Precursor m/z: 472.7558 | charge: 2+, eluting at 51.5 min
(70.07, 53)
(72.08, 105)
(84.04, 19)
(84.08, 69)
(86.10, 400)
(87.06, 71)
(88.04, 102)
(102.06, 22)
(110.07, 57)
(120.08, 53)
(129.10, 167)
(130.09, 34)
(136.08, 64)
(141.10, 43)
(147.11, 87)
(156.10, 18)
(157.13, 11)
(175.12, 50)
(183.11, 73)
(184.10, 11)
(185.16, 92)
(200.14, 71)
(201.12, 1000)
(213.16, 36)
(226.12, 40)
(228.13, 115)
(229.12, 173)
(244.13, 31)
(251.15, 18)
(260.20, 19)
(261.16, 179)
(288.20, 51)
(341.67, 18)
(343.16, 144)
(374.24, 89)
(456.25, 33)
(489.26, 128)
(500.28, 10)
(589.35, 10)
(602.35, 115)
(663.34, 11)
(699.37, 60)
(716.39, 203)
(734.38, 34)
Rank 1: DLNLDINK
Estimated confidence: 99%
Alternative assignments: none in contention
PTMs: none; Formula: C40H69N11O15; Theoretical neutral mass: 943.4975 Da; Precursor mass error: -0.4 ppm; Backbone bonds with an ion: 6 of 7; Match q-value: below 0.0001; Order not fixed by the main ion series: D1-L2
What each peak is:
* 84.08 = K-NH3 immonium
* 86.10 = L/I immonium
* 87.06 = N immonium
* 88.04 = a1
* 129.10 = y1-H2O
* 130.09 = y1-NH3
* 147.11 = y1
* 200.14 = internal-LN-CO
* 201.12 = a2
* 228.13 = internal-LN
* 229.12 = b2
* 244.13 = y2-NH3
* 261.16 = y2
* 343.16 = b3
* 374.24 = y3
* 456.25 = b4
* 489.26 = y4
* 602.35 = y5
* 699.37 = y6-NH3
* 716.39 = y6

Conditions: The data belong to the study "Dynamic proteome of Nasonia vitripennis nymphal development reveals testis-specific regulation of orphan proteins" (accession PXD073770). Source organism: Nasonia vitripennis. Cleavage enzyme: trypsin. Instrument for these spectra: Q Exactive HF.